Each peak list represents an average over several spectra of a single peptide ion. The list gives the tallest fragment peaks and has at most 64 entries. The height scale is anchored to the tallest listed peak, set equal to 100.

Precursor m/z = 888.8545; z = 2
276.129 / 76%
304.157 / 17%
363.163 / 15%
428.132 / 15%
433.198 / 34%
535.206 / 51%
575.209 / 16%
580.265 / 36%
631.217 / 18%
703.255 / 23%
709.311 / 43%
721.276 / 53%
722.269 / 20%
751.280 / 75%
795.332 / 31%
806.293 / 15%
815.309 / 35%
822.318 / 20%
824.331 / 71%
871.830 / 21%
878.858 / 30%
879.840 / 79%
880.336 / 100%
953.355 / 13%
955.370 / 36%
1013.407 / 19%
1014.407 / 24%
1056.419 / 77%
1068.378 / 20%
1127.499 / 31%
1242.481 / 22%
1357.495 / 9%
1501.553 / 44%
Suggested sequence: FQSGDGETMDEFEER
Confidence: 99%
Other possibilities: n/a
Modifications: none
Bond coverage: 12 of 14
Labelled peaks:
276.129 / 76% "b2"
304.157 / 17% "y2"
363.163 / 15% "b3"
428.132 / 15% "none"
433.198 / 34% "y3"
535.206 / 51% "b5"
575.209 / 16% "none"
580.265 / 36% "y4"
631.217 / 18% "none"
703.255 / 23% "b7-H2O"
709.311 / 43% "y5"
721.276 / 53% "b7"
722.269 / 20% "b7 iso1"
751.280 / 75% "y13++"
795.332 / 31% "none"
806.293 / 15% "none"
815.309 / 35% "y14++"
822.318 / 20% "b8"
824.331 / 71% "y6"
871.830 / 21% "none"
878.858 / 30% "none"
879.840 / 79% "p-H2O++"
880.336 / 100% "p-NH3++"
953.355 / 13% "b9"
955.370 / 36% "y7"
1013.407 / 19% "none"
1014.407 / 24% "none"
1056.419 / 77% "y8"
1068.378 / 20% "b10"
1127.499 / 31% "none"
1242.481 / 22% "y10"
1357.495 / 9% "y11"
1501.553 / 44% "y13"

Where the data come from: Sample organism: Zea mays. Fragmentation mode: CID.